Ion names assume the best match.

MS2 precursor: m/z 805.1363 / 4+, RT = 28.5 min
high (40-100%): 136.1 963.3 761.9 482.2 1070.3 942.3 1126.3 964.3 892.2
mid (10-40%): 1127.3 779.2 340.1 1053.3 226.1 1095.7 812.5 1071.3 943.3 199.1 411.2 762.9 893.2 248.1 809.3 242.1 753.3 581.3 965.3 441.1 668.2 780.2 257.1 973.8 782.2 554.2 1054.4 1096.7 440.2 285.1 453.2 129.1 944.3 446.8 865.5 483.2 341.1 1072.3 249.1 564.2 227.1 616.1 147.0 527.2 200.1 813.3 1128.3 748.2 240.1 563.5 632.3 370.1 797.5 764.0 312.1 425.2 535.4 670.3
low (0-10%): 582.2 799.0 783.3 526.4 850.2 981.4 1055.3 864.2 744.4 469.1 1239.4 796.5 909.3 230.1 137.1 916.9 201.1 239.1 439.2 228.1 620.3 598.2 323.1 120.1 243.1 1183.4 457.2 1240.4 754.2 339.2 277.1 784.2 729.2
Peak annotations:
147.0: y1
248.1: y2
411.2: y3
482.2: y4
581.3: y5
668.2: y6
782.2: y7
942.3: y8
1070.3: y9
1183.4: y10
761.9: y13^2
812.5: y14^2
285.1: b2
616.1: b5
779.2: b6
892.2: b7
446.8: b7^2
963.3: b8
1126.3: b9
1239.4: b10
620.3: b10^2
748.2: b12^2
1053.3: y9-NH3
469.1: b4-H2O
136.1: imm(Y)
483.2: y4 isotope
780.2: b6 isotope
783.3: y7 isotope
893.2: b7 isotope
943.3: y8 isotope
964.3: b8 isotope
1054.4: y9-NH3 isotope
1071.3: y9 isotope
1127.3: b9 isotope
1240.4: b10 isotope
Likeliest peptide: FHSDEYIAYLQQVTPQNIQC[+57.0215]NSVAYTK
Assignment confidence: firm
Mods: carbamidomethylation on C20; Elemental formula: C143H213N37O46S; Mass error: -0.8 ppm; Share of listed intensity explained: 54%; Bonds covered: 20 of 26; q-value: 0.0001; Source protein: Histone deacetylase (HDAC3, Q9VNC2); Location: 62-88; Protein's organism: Drosophila melanogaster; Neutral mass: 3216.516 Da

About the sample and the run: Organisms in this study: Drosophila melanogaster and Homo sapiens. Nuclear extracts, anti-FLAG agarose immunoprecipitation, S-Trap digestion with trypsin; nanoLC-MS/MS on C18 PepMap column, Orbitrap Fusion, positive mode top-speed DDA with ion-trap CID MS/MS, label free. Recorded for this sample: strain: S2. The proteins had been digested by trypsin. Which instrument? Orbitrap Fusion. Fragment masses are of low resolution, good to about 0.5 m/z.